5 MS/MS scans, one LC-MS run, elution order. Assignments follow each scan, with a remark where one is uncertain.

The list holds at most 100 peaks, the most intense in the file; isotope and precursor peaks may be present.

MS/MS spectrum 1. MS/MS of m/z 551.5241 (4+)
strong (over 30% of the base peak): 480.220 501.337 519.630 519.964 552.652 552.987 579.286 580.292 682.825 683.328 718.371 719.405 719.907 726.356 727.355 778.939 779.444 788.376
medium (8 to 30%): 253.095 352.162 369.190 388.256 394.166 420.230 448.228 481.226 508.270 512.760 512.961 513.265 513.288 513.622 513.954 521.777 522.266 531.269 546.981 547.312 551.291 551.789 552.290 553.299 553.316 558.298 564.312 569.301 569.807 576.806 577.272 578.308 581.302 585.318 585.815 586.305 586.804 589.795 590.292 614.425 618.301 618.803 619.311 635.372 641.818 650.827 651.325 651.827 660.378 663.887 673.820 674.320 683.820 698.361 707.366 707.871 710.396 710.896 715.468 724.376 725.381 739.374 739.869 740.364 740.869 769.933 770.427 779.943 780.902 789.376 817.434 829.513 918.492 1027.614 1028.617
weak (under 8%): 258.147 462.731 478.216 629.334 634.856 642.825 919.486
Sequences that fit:
1) HDVQVFIEGPGHVPM[+15.9949]HM[+15.9949]IK [high]
Precursor mass error: -1.9 ppm
Labelled peaks: 253.095 [b2+] | 352.162 [b3+] | 420.230 [b7++] | 480.220 [b4+] | 481.226 [int. HVPM[+15.9949]] | 512.760 [y8++] | 513.265 [y8++ isotope] | 551.291 [a5+] | 552.290 [a5+ isotope] | 579.286 [b5+] | 580.292 [b5+ isotope] | 586.305 [y11-CH4SO++] | 586.804 [y11-CH4SO++ isotope] | 589.795 [y10++] | 590.292 [y10++ isotope] | 618.301 [y11++] | 618.803 [y11++ isotope] | 650.827 [y12-CH4SO++] | 651.325 [y12-CH4SO++ isotope] | 651.827 [y12-CH4SO++ 2nd isotope] | 673.820 [y12-H2O++] | 674.320 [y12-H2O++ isotope] | 682.825 [y12++] | 683.328 [y12++ isotope] | 698.361 [a6+] | 707.366 [y13-CH4SO++] | 707.871 [y13-CH4SO++ isotope] | 724.376 [y6-CH4SO+] | 725.381 [y6-CH4SO+ isotope] | 726.356 [b6+] | 727.355 [b6+ isotope] | 739.374 [y13++] | 788.376 [y6+] | 789.376 [y6+ isotope]

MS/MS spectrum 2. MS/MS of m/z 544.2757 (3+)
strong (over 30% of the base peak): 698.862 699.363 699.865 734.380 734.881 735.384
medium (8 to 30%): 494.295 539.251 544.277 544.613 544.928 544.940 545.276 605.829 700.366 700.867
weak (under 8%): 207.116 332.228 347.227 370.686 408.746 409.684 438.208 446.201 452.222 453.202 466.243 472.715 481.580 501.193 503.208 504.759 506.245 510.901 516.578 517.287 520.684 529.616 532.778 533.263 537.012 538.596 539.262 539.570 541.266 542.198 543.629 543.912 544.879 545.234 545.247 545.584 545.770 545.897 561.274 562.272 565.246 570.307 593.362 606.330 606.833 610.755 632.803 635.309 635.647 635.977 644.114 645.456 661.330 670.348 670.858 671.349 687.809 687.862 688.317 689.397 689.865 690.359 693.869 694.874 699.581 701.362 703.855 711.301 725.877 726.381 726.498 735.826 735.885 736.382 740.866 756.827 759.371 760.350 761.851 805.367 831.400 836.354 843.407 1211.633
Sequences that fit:
1) YAGEANREFVFSIK [high]
Precursor mass error: -6.0 ppm
Labelled peaks: 347.227 [y3+] | 446.201 [b8++] | 466.243 [y12+++] | 494.295 [y4+] | 538.596 [p-NH3+++] | 544.277 [p+++] | 570.307 [y9++] | 593.362 [y5+] | 605.829 [y10++] | 606.330 [y10++ isotope] | 606.833 [y10++ 2nd isotope] | 670.348 [y11++] | 698.862 [y12++] | 699.363 [y12++ isotope] | 699.865 [y12++ 2nd isotope] | 700.366 [y12++ 3rd isotope] | 734.380 [y13++] | 734.881 [y13++ isotope] | 735.384 [y13++ 2nd isotope] | 735.885 [y13++ 3rd isotope]

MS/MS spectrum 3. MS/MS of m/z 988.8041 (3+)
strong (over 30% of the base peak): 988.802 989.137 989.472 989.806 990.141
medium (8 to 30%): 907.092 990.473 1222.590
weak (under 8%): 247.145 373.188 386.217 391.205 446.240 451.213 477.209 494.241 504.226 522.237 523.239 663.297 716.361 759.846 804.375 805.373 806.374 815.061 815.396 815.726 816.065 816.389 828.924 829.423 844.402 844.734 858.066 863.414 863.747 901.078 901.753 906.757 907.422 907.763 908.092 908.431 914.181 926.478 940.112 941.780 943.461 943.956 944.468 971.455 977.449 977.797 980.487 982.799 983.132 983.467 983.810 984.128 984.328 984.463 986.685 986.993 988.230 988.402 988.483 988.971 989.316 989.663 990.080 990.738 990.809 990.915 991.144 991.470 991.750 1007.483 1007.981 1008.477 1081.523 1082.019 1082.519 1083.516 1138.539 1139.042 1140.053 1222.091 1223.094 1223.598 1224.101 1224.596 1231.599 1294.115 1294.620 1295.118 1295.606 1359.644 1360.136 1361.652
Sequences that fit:
1) FVMGSPANFEGGNPETGHPINTLGMVYK [fairly high]
Precursor mass error: -1.4 ppm
Labelled peaks: 247.145 [b2+] | 494.241 [a5+] | 504.226 [b5-H2O+] | 522.237 [b5+] | 523.239 [b5+ isotope] | 804.375 [b8+] | 805.373 [b8+ isotope] | 806.374 [b8+ 2nd isotope] | 828.924 [y15++] | 829.423 [y15++ isotope] | 906.757 [y26+++] | 907.092 [y26+++ isotope] | 907.422 [y26+++ 2nd isotope] | 907.763 [y26+++ 3rd isotope] | 982.799 [p-H2O+++] | 983.132 [p-NH3+++] | 983.467 [p-NH3+++ isotope] | 983.810 [p-NH3+++ 2nd isotope] | 988.802 [p+++] | 989.137 [p+++ isotope] | 989.472 [p+++ 2nd isotope] | 989.806 [p+++ 3rd isotope] | 1007.483 [y19++] | 1007.981 [y19++ isotope] | 1008.477 [y19++ 2nd isotope] | 1222.091 [y23++] | 1222.590 [y23++ isotope] | 1223.094 [y23++ 2nd isotope] | 1223.598 [y23++ 3rd isotope] | 1294.115 [y25++] | 1294.620 [y25++ isotope] | 1295.118 [y25++ 2nd isotope] | 1359.644 [y26++] | 1360.136 [y26++ isotope]

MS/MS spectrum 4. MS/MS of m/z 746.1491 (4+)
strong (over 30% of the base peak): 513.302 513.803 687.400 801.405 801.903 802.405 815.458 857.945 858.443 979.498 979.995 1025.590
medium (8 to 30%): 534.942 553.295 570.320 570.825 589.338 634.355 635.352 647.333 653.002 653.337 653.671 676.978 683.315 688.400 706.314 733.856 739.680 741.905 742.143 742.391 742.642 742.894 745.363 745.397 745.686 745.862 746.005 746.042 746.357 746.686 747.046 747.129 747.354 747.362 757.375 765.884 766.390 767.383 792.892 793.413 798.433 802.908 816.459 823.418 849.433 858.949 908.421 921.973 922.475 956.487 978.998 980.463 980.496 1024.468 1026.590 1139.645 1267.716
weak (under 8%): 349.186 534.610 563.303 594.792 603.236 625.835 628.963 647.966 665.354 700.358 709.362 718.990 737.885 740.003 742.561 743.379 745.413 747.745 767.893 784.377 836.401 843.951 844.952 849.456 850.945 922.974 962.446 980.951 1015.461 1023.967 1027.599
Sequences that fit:
1) LKNQIDHLGFYSNAIQNPLQVELAQK [low]
2) LKNQLDHLGFYSNAIQNPLQVELAQK [low]
I/L variants: identical fragment masses.
Labelled peaks, taking the likeliest candidate: 513.302 [y9++] | 513.803 [y9++ isotope] | 534.610 [b14+++] | 570.320 [y10++] | 570.825 [y10++ isotope] | 625.835 [y11-NH3++] | 634.355 [y11++] | 653.002 [b17+++] | 653.337 [b17+++ isotope] | 653.671 [b17+++ 2nd isotope] | 665.354 [b11++] | 687.400 [y6+] | 688.400 [y6+ isotope] | 700.358 [b12-NH3++] | 741.905 [p-NH3++++] | 757.375 [b13-NH3++] | 765.884 [b13++] | 766.390 [b13++ isotope] | 792.892 [b14-NH3++] | 798.433 [y7-NH3+] | 801.405 [b14++] | 801.903 [b14++ isotope] | 802.405 [b14++ 2nd isotope] | 802.908 [b14++ 3rd isotope] | 815.458 [y7+] | 816.459 [y7+ isotope] | 849.433 [b15-NH3++] | 849.456 [b7+] | 857.945 [b15++] | 858.443 [b15++ isotope] | 858.949 [b15++ 2nd isotope] | 921.973 [b16++] | 922.475 [b16++ isotope] | 922.974 [b16++ 2nd isotope] | 978.998 [b17++] | 979.498 [b17++ isotope] | 979.995 [b17++ 2nd isotope] | 980.496 [b17++ 3rd isotope] | 1025.590 [y9+] | 1026.590 [y9+ isotope] | 1027.599 [y9+ 2nd isotope] | 1139.645 [y10+] | 1267.716 [y11+]

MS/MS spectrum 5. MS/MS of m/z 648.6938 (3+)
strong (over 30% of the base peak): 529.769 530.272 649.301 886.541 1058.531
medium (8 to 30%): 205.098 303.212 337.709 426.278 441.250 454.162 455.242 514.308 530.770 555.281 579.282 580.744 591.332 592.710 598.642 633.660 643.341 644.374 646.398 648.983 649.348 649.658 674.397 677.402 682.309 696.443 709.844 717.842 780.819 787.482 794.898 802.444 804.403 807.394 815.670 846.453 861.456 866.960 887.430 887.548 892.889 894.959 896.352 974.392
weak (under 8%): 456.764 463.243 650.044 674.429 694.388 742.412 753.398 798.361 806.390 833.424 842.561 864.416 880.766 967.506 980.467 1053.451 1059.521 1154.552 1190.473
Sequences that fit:
1) RLSIFGIVPGVSYNFKF [fairly high]
Precursor mass error: -3.8 ppm
Labelled peaks: 441.250 [y3+] | 529.769 [y9++] | 530.272 [y9++ isotope] | 530.770 [y9++ 2nd isotope] | 674.397 [b6+] | 787.482 [b7+] | 886.541 [b8+] | 887.430 [y7-NH3+] | 887.548 [b8+ isotope] | 1058.531 [y9+]

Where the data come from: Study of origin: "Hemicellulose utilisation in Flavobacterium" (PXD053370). Source organism: Flavobacterium sp. F52. Conditions of this sample: strain: DSM2064 (UW101); material: whole cells; medium: minimal A medium with xyloglucan. The proteins underwent trypsin digestion. Data were collected on Orbitrap Fusion.